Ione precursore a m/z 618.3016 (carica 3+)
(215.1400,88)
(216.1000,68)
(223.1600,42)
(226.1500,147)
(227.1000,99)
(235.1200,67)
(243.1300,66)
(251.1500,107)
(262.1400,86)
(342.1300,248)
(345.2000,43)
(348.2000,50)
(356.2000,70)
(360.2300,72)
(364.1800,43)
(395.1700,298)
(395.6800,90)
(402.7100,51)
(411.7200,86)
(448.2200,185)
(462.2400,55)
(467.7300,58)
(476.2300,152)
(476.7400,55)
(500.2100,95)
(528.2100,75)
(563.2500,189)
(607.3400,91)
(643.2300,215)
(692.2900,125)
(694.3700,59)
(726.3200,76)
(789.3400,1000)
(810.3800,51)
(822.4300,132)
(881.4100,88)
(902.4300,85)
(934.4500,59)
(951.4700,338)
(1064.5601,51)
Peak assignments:
262.1400: y2+ +DK
448.2200: y3+ +W
563.2500: y4+ +D
692.2900: y5+ +E
789.3400: y6+ +P
395.1700: y6++
902.4300: y7+ +L
607.3400: b5+
694.3700: b6+ +S
822.4300: b7+ +Q
411.7200: b7++
951.4700: b8+ +E
1064.5601: b9+ +L
216.1000: y3-NH3++
345.2000: b3-H2O+
402.7100: b7-H2O++
934.4500: b8-NH3+
467.7300: b8-NH3++
235.1200: int PH
251.1500: int HL
342.1300: int PED
528.2100: int PEDW
Peptide call: KPHLMSQELPEDWDK (near certain)
Modifications: none; Theoretical neutral mass: 1851.8825 Da; Error: +0.2 ppm; Explained intensity: 69%; Bond coverage: 9 of 14; Protein: Protein disulfide-isomerase (P4hb, P04785); Location: 354-368; Protein's organism: Rattus norvegicus; Precursor neutral mass: 1851.883 Da; Peptide ends: one end was not made by the enzyme

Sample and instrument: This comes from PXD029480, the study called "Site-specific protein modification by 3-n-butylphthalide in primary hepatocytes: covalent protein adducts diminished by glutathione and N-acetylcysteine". The sample analysed here came from Rattus norvegicus. The proteins were cleaved with trypsin. Instrument used: Q Exactive HF-X.